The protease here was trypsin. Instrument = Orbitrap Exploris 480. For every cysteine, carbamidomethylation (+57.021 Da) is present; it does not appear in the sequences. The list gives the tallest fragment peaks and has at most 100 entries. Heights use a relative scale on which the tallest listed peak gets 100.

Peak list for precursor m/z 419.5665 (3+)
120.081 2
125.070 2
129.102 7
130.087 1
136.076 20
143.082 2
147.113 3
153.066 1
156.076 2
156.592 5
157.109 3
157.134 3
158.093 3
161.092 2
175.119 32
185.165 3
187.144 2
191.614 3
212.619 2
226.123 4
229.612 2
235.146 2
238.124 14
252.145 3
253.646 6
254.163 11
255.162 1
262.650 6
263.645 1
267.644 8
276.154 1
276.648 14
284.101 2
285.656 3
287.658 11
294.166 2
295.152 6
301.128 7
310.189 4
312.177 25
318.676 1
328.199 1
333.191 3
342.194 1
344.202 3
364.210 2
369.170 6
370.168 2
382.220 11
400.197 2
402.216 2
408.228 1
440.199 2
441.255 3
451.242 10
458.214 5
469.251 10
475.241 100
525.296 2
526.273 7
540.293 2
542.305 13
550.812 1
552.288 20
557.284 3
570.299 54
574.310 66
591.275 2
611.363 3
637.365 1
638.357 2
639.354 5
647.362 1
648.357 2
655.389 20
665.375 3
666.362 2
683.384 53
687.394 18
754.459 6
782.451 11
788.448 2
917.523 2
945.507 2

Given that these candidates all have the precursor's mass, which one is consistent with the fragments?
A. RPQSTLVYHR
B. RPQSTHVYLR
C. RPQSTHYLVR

Choice A (RPQSTLVYHR). The counts of b and y ions that match are 20 for A, 10 for B and 10 for C.

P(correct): 0.99
Peak annotations: y3 (475.241); y4 (574.310); b5 (570.299); b6 (683.384); y1 (175.119); y2 (312.177); imm(Y) (136.076); b5-H2O (552.288); a6 (655.389); y5 (687.394); y3^2 (238.124); b5-H2O^2 (276.648); a5 (542.305); b2 (254.163); b7 (782.451); b3 (382.220); y4^2 (287.658); b4-H2O (451.242); b4 (469.251); internal YH (301.128); a7 (754.459); y2-NH3 (295.152); y3-NH3 (458.214); y2^2 (156.592); b4-H2O^2 (226.123); y5^2 (344.202); b3^2 (191.614); y4-NH3 (557.284); a4 (441.255); b6-H2O^2 (333.191); y1-NH3 (158.093); b6-H2O (665.375); y1-H2O (157.109); b5^2 (285.656); y6 (788.448); b6-NH3 (666.362); a8 (917.523); y3-NH3^2 (229.612); y2-H2O (294.166); b3-H2O (364.210); internal VYH (400.197); b8 (945.507); b6^2 (342.194)